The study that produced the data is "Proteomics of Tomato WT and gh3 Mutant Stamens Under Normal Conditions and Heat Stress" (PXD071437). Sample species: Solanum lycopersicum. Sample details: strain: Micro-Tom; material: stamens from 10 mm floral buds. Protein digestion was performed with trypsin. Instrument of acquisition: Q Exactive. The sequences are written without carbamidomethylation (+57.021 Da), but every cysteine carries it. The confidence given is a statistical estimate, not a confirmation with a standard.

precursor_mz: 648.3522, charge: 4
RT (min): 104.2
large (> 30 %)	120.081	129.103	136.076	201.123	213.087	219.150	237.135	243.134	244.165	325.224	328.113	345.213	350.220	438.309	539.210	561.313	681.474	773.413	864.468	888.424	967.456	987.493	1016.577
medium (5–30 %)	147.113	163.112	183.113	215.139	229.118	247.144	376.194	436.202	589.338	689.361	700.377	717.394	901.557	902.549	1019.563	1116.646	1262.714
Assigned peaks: y1 147.113, y2 244.165, y6 681.474, y8 901.557, y9 1016.577, y11 1262.714, b2 237.135, b3 350.220, b5 561.313, b8 888.424, b9 987.493, y1-H2O 129.103, b8-NH3^2 436.202, int. EV-CO 201.123, int. PD 213.087, int. IE-CO 215.139, int. VF-CO 219.150, int. EV 229.118, int. IE 243.134, int. VF 247.144, int. PVK 325.224, int. PDD 328.113, int. PVKI 438.309, int. PNPDD 539.210, immonium F 120.081, immonium Y 136.076
Best hit: VHLPNPDDVIEVFVDGYPVKIPK
Chance of being right: 99%
Share of listed intensity explained: 79%; Bond coverage: 11 of 22; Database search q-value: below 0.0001; From protein: NADH dehydrogenase [ubiquinone] iron-sulfur protein 1, mitochondrial (LOC101263481, A0A3Q7JJ90); Residues: 60-82; Residues whose order the peaks leave open: V1-H2, P4-N5, P6-D8, I10-V12, F13-V14, G16-Y17, P18-I21
Likely interfering peptide: GFKDQIYDIFQMLPTK (3+), giving y3 345.213, y5 589.338, b6 689.361, y6 717.394, y7 864.468, b8 967.456